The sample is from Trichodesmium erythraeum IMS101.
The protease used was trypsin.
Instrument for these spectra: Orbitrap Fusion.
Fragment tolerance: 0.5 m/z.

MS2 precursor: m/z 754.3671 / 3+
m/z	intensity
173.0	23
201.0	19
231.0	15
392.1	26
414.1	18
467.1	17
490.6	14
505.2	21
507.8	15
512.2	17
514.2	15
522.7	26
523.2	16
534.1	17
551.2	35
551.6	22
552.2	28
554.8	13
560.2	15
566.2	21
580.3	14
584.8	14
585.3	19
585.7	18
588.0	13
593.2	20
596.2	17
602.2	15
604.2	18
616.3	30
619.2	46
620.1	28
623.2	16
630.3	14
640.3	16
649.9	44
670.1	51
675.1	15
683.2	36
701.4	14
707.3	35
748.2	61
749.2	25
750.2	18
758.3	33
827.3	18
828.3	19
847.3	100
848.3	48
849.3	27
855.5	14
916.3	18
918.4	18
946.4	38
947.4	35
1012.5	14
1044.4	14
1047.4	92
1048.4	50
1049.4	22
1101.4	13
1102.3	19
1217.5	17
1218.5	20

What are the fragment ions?
392.1 is y_3 | 505.2 is y_4 | 619.2 is y_5 | 748.2 is y_6 | 847.3 is y_7 | 946.4 is y_8 | 1047.4 is y_9 | 1217.5 is y_11 | 616.3 is b_5 | 758.3 is b_7 | 916.3 is b_9 | 1044.4 is b_10 | 522.7 is b_10(2+) | 1101.4 is b_11 | 551.2 is b_11(2+) | 602.2 is y_5-17 | 827.3 is b_8-18 | 749.2 is y_6 13C | 848.3 is y_7 13C | 1048.4 is y_9 13C

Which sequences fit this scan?
#1 M(ox)M(ox)LAHAASAQGITVVENIC(cam)GR (confidence 99%)

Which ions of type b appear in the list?
b5, b7, b9, b10 and b11.

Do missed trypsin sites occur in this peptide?
None were missed.